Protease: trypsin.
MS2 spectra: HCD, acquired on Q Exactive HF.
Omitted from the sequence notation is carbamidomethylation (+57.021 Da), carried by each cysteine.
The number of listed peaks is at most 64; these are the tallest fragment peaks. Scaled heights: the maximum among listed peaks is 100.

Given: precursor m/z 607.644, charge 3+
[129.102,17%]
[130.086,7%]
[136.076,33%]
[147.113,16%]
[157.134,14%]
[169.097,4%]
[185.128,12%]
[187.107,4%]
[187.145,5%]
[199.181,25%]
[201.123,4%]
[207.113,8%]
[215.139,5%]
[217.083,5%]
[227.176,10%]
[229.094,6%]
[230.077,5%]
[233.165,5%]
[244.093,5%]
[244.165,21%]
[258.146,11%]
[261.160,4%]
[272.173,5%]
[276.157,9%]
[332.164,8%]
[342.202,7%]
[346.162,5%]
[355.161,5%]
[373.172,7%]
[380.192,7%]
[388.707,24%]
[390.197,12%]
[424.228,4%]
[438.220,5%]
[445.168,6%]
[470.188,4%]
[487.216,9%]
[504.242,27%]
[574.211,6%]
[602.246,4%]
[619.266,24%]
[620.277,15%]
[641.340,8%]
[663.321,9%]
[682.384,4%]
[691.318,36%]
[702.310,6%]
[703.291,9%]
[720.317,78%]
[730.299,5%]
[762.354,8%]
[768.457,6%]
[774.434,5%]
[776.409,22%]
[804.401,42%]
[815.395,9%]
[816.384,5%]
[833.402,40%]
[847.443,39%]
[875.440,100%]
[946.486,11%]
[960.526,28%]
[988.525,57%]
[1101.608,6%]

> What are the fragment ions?
147.113: y1
276.157: y2
390.197: y3
504.242: y4
619.266: y5
720.317: y6
833.402: y7
946.486: y8
620.277: b5
691.318: b6
346.162: b6²⁺
804.401: b7
875.440: b8
438.220: b8²⁺
988.525: b9
1101.608: b10
129.102: y1-H2O
130.086: y1-NH3
258.146: y2-H2O
373.172: y3-NH3
487.216: y4-NH3
602.246: y5-NH3
702.310: y6-H2O
703.291: y6-NH3
815.395: y7-H2O
207.113: a2
663.321: a6
776.409: a7
847.443: a8
960.526: a9
157.134: int(AL-CO)
185.128: int(AL)
187.145: int(LT-CO)
199.181: int(LL-CO)
215.139: int(LT)
217.083: int(TD)
227.176: int(LL)
229.094: int(NN)
230.077: int(DN)
244.093: int(NE)
445.168: int(TDNN)
136.076: imm. Y

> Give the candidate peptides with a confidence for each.
AYNRDALALLTDNNEK
Assignment confidence: confident
Close rivals: none found

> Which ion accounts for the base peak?
It is b8 at m/z 875.440: the first 8 residues (AYNRDALA), charge 1+.

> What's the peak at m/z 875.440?
m/z 875.440 is labelled b8, which refers to the first 8 residues (AYNRDALA), charge 1+.